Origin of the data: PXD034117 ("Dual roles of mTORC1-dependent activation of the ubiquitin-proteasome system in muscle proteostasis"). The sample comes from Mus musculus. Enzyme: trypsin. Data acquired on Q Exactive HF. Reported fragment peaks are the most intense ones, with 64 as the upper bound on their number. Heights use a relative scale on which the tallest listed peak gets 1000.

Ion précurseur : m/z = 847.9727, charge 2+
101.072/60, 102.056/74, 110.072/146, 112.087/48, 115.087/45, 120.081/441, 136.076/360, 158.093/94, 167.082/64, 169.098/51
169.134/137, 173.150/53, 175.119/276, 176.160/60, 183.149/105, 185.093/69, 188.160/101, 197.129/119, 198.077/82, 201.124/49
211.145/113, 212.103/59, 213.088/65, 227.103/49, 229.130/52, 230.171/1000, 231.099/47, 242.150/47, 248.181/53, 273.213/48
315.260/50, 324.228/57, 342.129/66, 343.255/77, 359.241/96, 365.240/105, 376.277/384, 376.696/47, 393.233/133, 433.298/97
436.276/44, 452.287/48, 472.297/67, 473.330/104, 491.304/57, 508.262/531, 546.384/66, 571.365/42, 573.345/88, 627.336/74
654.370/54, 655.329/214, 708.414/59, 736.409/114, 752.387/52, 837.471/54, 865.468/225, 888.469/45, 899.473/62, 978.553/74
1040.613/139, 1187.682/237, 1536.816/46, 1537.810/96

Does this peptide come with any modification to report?
Yes, list a TMT 6/10/11-plex tag on the N-terminus.

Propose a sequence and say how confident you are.
[TMT6plex]-YDFPLLQTELAR
Probability correct: 99%
Next best: none found

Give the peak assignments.
175.119 → y1
359.241 → y3
1040.613 → y9
1187.682 → y10
393.233 → b1
508.262 → b2
655.329 → b3
752.387 → b4
865.468 → b5
978.553 → b6
158.093 → y1-17
229.130 → y2-17
365.240 → a1
627.336 → a3
837.471 → a5
183.149 → internal PL-28
211.145 → internal PL
213.088 → internal TE-18
231.099 → internal TE
242.150 → internal LQ
324.228 → internal PLL
452.287 → internal PLLQ
101.072 → Imm-Q
102.056 → Imm-E
112.087 → Imm-R-17
120.081 → Imm-F
136.076 → Imm-Y
230.171 → tag ion

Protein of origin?
Three-prime repair exonuclease 1 (Trex1, Q91XB0), residues 129 to 140.

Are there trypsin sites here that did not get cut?
No missed sites.